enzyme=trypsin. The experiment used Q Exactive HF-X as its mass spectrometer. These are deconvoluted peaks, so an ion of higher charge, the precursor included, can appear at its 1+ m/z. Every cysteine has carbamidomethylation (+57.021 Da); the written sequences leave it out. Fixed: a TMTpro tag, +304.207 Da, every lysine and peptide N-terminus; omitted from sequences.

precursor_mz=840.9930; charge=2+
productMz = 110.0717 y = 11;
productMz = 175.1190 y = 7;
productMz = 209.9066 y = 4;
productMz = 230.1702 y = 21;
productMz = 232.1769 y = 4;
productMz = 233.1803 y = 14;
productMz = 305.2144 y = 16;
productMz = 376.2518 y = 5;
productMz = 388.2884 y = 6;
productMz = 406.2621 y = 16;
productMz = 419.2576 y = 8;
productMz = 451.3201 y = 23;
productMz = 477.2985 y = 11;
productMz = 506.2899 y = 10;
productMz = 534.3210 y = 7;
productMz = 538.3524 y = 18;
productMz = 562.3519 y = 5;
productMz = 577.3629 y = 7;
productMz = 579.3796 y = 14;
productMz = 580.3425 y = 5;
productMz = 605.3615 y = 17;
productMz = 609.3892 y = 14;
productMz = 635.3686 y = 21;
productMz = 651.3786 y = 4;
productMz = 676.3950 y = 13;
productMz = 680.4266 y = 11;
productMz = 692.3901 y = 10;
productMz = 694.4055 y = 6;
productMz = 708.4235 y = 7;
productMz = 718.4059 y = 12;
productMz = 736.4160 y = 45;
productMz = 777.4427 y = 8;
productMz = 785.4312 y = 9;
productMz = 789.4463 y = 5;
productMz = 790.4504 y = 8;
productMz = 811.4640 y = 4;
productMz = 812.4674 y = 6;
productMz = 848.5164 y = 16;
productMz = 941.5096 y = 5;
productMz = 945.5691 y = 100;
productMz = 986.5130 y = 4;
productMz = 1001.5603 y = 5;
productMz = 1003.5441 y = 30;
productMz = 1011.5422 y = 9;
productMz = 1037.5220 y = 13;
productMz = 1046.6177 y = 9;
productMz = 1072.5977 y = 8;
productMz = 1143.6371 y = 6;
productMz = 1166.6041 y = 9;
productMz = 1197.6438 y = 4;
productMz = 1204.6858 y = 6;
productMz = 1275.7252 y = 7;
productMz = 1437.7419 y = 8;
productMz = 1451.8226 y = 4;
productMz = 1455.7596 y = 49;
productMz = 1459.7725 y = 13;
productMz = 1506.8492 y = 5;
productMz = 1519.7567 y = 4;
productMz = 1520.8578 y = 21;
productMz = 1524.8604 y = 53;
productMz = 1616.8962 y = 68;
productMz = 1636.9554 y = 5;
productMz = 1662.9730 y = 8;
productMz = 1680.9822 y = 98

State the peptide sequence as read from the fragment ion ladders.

From precursor m/z 840.9930 and charge 2+, the neutral mass comes to 1679.971 Da.

y ions, from the C-terminus, starting at water plus a proton (19.018):
y1 451.3201: +432.3023 = K(+304.21)
y2 538.3524: +87.0323 = S
y3 609.3892: +71.0368 = A
y4 680.4266: +71.0374 = A
y6 848.5164: +168.0898 = a gap that may be A + P (this step gives no order)
y7 945.5691: +97.0527 = P
y8 1046.6177: +101.0486 = T
y10 1204.6858: +158.0681 = a gap that may be A + S, or G + T (this step gives no order)
y11 1275.7252: +71.0394 = A
The whole peptide (MH+) lies 405.25 above the last y ion, matching T with the terminal +304.21

b ions in order from the N-terminus, measured from a proton (1.007):
b1 406.2621: +405.2548 = T with the terminal +304.21
b2 477.2985: +71.0364 = A
b3 534.3210: +57.0225 = G
b4 635.3686: +101.0476 = T
b5 736.4160: +101.0474 = T
b(n) 1001.5603: +265.1443 = a stretch that the mass alone does not identify
b(n) 1072.5977: +71.0374 = A
b(n) 1143.6371: +71.0394 = A
MH+ minus water minus the last b ion: 519.33 = a gap that may be K(+304.21) + S (this step gives no order)

From these steps alone: TAGTTP[168.0898]AASK.

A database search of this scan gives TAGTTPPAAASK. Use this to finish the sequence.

- PA: calculated 168.090, observed 168.0898
Its calculated mass is 1679.970 Da, and the precursor gives 1679.971.

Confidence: very strong
Labelled peaks:
y1: 451.32
y2: 538.35
y3: 609.39
y4: 680.43
y6: 848.52
y7: 945.57
y8: 1046.62
y10: 1204.69
y11: 1275.73
b1: 406.26
b2: 477.30
b3: 534.32
b4: 635.37
b5: 736.42
b8: 1001.56
b9: 1072.60
b10: 1143.64
b5-18: 718.41
a5: 708.42
prec: 1680.98
intact tag: 305.21